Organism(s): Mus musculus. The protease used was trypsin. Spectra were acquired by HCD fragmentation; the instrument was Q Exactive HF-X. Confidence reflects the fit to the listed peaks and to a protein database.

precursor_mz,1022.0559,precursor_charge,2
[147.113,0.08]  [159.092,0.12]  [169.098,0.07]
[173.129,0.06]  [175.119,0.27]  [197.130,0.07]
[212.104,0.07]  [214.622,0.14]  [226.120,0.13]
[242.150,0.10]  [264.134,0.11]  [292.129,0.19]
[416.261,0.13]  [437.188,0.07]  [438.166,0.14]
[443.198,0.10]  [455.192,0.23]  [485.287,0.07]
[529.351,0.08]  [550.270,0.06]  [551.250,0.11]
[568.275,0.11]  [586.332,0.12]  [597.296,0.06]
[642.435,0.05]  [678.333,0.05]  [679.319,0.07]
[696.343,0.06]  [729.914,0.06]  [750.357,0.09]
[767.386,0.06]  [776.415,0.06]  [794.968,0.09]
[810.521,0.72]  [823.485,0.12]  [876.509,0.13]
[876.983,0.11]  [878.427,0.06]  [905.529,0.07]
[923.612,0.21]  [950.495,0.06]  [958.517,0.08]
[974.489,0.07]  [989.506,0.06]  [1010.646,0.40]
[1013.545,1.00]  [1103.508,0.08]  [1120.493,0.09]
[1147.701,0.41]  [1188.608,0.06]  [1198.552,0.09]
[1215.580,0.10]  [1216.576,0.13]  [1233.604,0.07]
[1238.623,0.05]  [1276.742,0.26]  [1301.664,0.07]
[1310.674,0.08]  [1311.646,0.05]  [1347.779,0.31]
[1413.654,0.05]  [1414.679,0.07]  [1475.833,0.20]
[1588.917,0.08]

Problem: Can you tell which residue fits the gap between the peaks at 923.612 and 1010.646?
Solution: The match is serine (S): gap 87.034, residue mass 87.032.

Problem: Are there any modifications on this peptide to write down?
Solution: No reportable modification.

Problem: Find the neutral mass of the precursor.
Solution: 2042.097 Da, which is the difference m/z − 1.00728 multiplied by 2.

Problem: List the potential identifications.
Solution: QYYLQAEHSLPALIQIR
Reliability: near certain, 99%

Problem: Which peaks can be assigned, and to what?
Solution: 175.119 (y1), 416.261 (y3), 529.351 (y4), 642.435 (y5), 810.521 (y7), 923.612 (y8), 1010.646 (y9), 1147.701 (y10), 1276.742 (y11), 1347.779 (y12), 1475.833 (y13), 1588.917 (y14), 794.968 (y14++), 876.509 (y15++), 292.129 (b2), 455.192 (b3), 568.275 (b4), 696.343 (b5), 767.386 (b6), 1120.493 (b9), 1233.604 (b10), 729.914 (y13-NH3++), 437.188 (b3-H2O), 438.166 (b3-NH3), 550.270 (b4-H2O), 551.250 (b4-NH3), 678.333 (b5-H2O), 679.319 (b5-NH3), 750.357 (b6-NH3), 1215.580 (b10-H2O), 1216.576 (b10-NH3), 264.134 (a2), 1013.545 (parent-NH3++), 169.098 (internal PA), 242.150 (internal LQ)

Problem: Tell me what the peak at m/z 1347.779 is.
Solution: The signal at m/z 1347.779 corresponds to y12, namely the last 12 residues (AEHSLPALIQIR), charge 1+.

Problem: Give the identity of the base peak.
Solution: The peak at m/z 1013.545 comes from parent-NH3++, that is, the whole peptide after loss of ammonia.

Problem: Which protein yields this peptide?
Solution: Programmed cell death protein 7 (Pdcd7, Q9WTY1), residues 426 to 442.

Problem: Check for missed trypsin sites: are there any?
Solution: There are none.